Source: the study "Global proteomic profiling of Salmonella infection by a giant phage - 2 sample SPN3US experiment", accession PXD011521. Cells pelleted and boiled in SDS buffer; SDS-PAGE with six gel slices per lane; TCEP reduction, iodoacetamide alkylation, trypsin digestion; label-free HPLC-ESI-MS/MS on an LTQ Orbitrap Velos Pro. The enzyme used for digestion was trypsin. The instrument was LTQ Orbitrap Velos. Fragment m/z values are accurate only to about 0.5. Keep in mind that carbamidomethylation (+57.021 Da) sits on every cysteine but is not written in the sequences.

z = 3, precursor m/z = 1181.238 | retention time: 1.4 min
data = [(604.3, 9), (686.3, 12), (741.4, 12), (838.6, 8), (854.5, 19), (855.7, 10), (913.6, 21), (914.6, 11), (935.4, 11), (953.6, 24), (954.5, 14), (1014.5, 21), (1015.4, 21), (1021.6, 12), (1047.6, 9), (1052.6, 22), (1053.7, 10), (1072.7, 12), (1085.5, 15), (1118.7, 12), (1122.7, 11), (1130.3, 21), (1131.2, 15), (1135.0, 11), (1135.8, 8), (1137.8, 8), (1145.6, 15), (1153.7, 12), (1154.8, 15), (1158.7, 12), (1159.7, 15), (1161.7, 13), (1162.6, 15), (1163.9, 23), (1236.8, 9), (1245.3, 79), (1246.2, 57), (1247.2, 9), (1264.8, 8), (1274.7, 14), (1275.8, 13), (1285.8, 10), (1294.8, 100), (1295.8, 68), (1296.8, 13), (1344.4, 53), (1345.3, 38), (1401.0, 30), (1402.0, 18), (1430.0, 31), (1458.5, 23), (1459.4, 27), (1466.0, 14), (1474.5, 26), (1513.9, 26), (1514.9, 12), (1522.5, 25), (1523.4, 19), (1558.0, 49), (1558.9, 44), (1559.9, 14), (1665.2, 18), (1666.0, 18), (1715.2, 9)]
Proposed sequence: LVDVAQDLVVTEDDCGTHEGILM[Oxidation]TPVIEGGDVK picked at isotope +1
Confidence: moderate, 80%
Annotation:
ion	m/z
y6	604.3
b7	741.4
b8	854.5
b8 13C	855.7
y9	913.6
y9 13C	914.6
b9	953.6
b9 13C	954.5
y10	1014.5
b10	1052.6
b10 13C	1053.7
y20(2+)	1072.7
y21(2+)	1130.3
y32-NH3(3+)	1137.8
b11	1153.7
y11	1161.7
y23(2+)	1245.3
y12	1274.7
y12 13C	1275.8
y24(2+)	1294.8
y25(2+)	1344.4
y26(2+)	1401.0
y27(2+)	1458.5
y28(2+)	1522.5
y29(2+)	1558.0